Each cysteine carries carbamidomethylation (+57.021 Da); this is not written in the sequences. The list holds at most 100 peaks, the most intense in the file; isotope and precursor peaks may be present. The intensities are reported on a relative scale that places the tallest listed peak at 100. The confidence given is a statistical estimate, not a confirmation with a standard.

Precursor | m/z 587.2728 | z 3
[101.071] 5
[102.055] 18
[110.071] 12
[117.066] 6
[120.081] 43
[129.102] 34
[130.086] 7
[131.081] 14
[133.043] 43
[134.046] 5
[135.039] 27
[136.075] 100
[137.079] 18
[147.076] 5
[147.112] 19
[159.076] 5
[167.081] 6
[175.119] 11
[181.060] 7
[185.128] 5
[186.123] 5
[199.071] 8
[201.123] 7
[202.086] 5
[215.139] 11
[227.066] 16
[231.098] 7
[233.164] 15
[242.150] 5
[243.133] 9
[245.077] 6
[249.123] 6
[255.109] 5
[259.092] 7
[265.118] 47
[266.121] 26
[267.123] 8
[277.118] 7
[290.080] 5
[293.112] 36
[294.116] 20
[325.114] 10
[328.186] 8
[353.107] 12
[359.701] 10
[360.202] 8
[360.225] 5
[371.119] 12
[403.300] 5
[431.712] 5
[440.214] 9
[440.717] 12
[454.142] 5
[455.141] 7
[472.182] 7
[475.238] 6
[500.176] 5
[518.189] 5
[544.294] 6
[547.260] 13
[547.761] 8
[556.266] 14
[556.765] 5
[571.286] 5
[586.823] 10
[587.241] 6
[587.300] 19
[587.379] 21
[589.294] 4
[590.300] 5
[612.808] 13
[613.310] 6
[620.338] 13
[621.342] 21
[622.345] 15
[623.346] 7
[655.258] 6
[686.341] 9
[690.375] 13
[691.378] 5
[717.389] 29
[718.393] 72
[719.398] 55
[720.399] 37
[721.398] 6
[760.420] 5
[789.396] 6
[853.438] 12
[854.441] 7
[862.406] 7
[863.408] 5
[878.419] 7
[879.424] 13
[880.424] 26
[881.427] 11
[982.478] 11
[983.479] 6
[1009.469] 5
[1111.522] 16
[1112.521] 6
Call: EDGSFIEEYGDDKKK - firm
Modifications: none
Chemical formula: C76H114N18O30
Mass error: +1.0 ppm
Intensity explained: 32%
Bond coverage: 9 of 14
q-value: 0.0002
From protein: Fibronectin type III domain-containing protein-like (LOC116286544, A0A6P8GZP3)
Location: 1255-1269
Order not shown by the fragments: E1-D2, G3-S4, G10-D12
Assignments:
147.11	y1+
403.30	y3+
690.38	y6+
853.44	y7+
982.48	y8+
1111.52	y9+
556.27	y9++
612.81	y10++
686.34	y11++
245.08	b2+
129.10	y1-H2O+
130.09	y1-NH3+
547.26	y9-H2O++
227.07	b2-H2O+
371.12	b4-H2O+
518.19	b5-H2O+
102.06	a1+
120.08	immonium F
136.08	immonium Y
137.08	immonium Y isotope
547.76	y9-H2O++ isotope
556.77	y9++ isotope
613.31	y10++ isotope
691.38	y6+ isotope
854.44	y7+ isotope
983.48	y8+ isotope
1112.52	y9+ isotope

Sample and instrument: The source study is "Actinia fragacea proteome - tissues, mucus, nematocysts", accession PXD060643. Sample source (organism): Actinia fragacea. Recorded for this sample: extract: SDT buffer protein extract, trypsin digest. The protease here was trypsin. Instrument of acquisition: Q Exactive HF.